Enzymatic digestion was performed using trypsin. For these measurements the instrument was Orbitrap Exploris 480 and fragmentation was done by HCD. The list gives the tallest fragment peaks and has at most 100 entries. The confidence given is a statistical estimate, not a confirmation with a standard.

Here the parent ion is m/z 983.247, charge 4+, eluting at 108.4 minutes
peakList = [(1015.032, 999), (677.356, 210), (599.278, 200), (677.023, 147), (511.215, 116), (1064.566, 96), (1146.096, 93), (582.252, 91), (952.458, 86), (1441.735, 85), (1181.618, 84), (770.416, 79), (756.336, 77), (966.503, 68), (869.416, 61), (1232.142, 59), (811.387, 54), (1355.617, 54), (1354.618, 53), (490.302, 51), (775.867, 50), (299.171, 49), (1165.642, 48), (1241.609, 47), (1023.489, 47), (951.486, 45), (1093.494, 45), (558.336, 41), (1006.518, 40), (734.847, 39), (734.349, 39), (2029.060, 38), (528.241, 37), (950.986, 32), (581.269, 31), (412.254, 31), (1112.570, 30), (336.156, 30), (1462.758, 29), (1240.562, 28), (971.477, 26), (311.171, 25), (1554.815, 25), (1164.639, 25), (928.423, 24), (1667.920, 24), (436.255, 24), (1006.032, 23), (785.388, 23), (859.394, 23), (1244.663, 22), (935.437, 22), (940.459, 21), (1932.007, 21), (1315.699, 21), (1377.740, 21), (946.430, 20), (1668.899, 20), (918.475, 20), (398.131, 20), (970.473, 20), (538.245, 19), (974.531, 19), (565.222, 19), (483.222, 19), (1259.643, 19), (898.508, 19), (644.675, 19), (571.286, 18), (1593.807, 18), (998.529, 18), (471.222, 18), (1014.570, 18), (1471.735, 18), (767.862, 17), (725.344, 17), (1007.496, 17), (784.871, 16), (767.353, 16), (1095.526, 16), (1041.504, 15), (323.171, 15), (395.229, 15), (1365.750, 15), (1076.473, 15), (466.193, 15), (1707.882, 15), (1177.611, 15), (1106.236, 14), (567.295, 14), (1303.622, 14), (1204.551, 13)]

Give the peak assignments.
- y5, 558.336
- y7 +PD, 770.416
- y8 +K, 898.508
- y12, 1244.663
- y13 +A, 1315.699
- y14 +F, 1462.758
- y15 +M, 1593.807
- y18 +PQL, 1932.007
- y18 2+, 966.503
- y18 3+, 644.675
- y19 +P, 2029.060
- y19 2+, 1015.032
- y19 3+, 677.023
- y20 2+ +V, 1064.566
- y21 2+ +Y, 1146.096
- y22 2+ +A, 1181.618
- y23 2+ +T, 1232.142
- b5, 528.241
- b6 +A, 599.278
- b8 +PY, 859.394
- b9 +S, 946.430
- b10 +F, 1093.494
- b11 +F, 1240.562
- b12 +N, 1354.618
- y19-H2O 2+, 1006.032
- y19-NH3 2+, 1006.518
- b4-NH3, 398.131
- b5-NH3, 511.215
- b6-H2O, 581.269
- b6-NH3, 582.252
- b9-H2O, 928.423
- b10-NH3, 1076.473
- a6, 571.286
- NLA internal, 299.171
- PPQ internal, 323.171
- TAY internal, 336.156
- PPQL internal, 436.255
- PPQLM internal, 567.295
- PYSFFN internal, 756.336
- y19 3+ isotope, 677.356
- b12 isotope, 1355.617

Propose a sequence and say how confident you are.
QGDNLAPYSFFNLTAYVPPQLMFASTSAKPDRPGTK
Est. probability: 0.99

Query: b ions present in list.
b5, b6, b8, b9, b10, b11 and b12.

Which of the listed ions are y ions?
y5, y7, y8, y12, y13, y14, y15, y18, y19, y20, y21, y22 and y23.

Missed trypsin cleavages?
Count: 0.